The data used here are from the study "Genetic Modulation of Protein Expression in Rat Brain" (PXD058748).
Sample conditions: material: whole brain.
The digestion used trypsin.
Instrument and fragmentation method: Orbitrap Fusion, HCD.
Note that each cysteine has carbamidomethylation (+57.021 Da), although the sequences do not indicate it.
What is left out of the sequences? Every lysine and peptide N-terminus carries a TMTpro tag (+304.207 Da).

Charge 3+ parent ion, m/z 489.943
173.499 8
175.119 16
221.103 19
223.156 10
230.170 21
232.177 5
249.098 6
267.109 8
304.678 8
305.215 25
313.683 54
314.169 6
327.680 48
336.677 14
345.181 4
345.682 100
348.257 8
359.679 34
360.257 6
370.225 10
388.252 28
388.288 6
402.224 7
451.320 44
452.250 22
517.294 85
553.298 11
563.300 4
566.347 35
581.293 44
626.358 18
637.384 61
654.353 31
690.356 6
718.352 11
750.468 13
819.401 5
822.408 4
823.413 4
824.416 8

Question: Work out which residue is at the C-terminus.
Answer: Lysine, K.

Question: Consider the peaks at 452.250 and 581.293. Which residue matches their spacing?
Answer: Difference 129.043, in line with glutamate (E) (residue mass 129.043).

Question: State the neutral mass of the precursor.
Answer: That works out to 1466.807 Da: (m/z − 1.00728) × 3.

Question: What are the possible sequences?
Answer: M(+15.99)EHIADK [firm]

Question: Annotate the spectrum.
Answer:
451.320: y1 +K
566.347: y2 +D
637.384: y3 +A
750.468: y4 +I
452.250: b1 +M(+15.99)
581.293: b2 +E
718.352: b3 +H
359.679: b3^2+
517.294: b2-64
654.353: b3-64
553.298: a2
690.356: a3
305.215: intact tag

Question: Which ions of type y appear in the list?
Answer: y1, y2, y3 and y4.

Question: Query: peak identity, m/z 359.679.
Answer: Peak at m/z 359.679, assigned b3^2+: the first 3 residues (MEH), charge 2+.

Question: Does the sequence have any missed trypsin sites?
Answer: Count: 0.

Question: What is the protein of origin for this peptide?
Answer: ATP-sensitive inward rectifier potassium channel 10 (Kcnj10, P49655), residues 41 to 47.